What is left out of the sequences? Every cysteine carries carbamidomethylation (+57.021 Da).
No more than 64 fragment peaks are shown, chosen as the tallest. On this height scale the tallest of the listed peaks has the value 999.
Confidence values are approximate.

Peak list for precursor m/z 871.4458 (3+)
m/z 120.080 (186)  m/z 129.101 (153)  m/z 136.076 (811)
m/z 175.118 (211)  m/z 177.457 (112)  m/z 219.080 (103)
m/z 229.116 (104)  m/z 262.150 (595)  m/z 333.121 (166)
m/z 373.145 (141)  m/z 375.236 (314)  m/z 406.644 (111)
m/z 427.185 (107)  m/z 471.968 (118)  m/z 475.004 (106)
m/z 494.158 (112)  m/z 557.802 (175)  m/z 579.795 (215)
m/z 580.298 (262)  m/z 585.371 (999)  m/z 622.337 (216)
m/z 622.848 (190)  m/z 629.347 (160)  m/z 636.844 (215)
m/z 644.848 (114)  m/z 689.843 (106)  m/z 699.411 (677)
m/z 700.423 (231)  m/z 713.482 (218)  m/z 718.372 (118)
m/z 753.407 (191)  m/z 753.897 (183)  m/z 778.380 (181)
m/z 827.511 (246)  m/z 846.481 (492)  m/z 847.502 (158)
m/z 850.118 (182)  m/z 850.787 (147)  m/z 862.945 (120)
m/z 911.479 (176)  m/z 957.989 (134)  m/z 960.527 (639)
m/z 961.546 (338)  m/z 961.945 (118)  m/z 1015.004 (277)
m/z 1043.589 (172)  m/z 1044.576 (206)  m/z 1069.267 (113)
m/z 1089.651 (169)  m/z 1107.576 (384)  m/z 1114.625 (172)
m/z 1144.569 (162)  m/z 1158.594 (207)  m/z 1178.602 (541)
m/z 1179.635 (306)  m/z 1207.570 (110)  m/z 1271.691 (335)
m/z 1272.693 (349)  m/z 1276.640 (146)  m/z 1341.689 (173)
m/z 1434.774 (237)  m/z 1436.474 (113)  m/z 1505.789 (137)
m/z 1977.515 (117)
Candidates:
* KKGWEVVESDLYAM[+15.9949]NFNPIISR - secure
Precursor mass error: +2.0 ppm
Explained intensity: 49%
Protein match: NAD(P)H dehydrogenase [quinone] 1 (NQO1, P15559)
Protein positions: 32-53
Protein's organism: Homo sapiens
Observed mass: 2611.316 Da
Assignments: 120.08 (imm F), 129.10 (b(2) 2+), 136.08 (imm Y), 175.12 (y(1)), 219.08 (int AM[+15.9949]), 262.15 (y(2)), 333.12 (int AM[+15.9949]N), 375.24 (y(3)), 579.80 (b(10) 2+), 580.30 (b(10) 2+ iso1), 585.37 (y(5)), 629.35 (b(5)), 699.41 (y(6)), 846.48 (y(7)), 850.12 (parent-CH4SO 3+), 960.53 (y(8)), 1107.58 (y(9)), 1158.59 (b(10)), 1178.60 (y(10)), 1505.79 (b(13))

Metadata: The sample was prepared from Homo sapiens. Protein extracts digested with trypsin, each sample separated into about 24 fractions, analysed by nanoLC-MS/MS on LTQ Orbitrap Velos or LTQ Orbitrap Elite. The protease used was trypsin. Fragmentation by HCD.